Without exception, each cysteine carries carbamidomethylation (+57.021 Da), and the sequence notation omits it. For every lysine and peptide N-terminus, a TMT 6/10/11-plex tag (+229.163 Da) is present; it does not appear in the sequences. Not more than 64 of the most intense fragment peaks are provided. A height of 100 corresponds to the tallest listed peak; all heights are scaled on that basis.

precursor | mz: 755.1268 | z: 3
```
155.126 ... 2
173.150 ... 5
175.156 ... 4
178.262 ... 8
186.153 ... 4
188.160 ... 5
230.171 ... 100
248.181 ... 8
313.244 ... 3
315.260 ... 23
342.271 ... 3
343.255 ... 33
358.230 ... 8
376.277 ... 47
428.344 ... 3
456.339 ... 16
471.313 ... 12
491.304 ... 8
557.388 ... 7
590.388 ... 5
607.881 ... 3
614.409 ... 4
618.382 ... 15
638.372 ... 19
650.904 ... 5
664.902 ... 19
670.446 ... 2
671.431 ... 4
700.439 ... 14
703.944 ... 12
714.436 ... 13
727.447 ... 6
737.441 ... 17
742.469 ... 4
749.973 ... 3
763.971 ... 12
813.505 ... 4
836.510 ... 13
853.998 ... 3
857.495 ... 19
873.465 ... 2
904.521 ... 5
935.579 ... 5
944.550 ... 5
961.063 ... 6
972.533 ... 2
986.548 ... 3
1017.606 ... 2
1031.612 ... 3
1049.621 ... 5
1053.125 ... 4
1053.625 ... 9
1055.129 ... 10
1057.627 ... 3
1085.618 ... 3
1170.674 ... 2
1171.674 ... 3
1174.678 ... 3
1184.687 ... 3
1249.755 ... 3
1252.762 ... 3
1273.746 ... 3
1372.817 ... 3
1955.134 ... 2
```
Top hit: ILTGGADKNVVVFDK [99%]
Modifications: only the fixed ones | Chemical formula: C95[13C]12H178N21[15N]3O28 | Share of listed intensity explained: 70% | Bonds covered: 14 of 14 | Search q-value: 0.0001
Assigned peaks:
376.28 y1
491.30 y2
638.37 y3
737.44 y4
836.51 y5
935.58 y6
1049.62 y7
703.94 y8²⁺
854.00 y12²⁺
904.52 y13²⁺
961.06 y14²⁺
343.26 b1
456.34 b2
557.39 b3
614.41 b4
671.43 b5
742.47 b6
857.50 b7
607.88 b8²⁺
664.90 b9²⁺
714.44 b10²⁺
763.97 b11²⁺
813.51 b12²⁺
944.55 b14²⁺
1031.61 y7-H2O
315.26 a1
428.34 a2
670.45 KNVV internal
230.17 cleaved tag

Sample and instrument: Sample from Cricetulus griseus. Experimental condition: tmt channels: CHO-K1-IgG cells, CHL-YN-IgG cells, lung tissue (triplicates); fraction: 24. The sample was digested using trypsin. Recorded with HCD fragmentation (instrument: Orbitrap Fusion Lumos).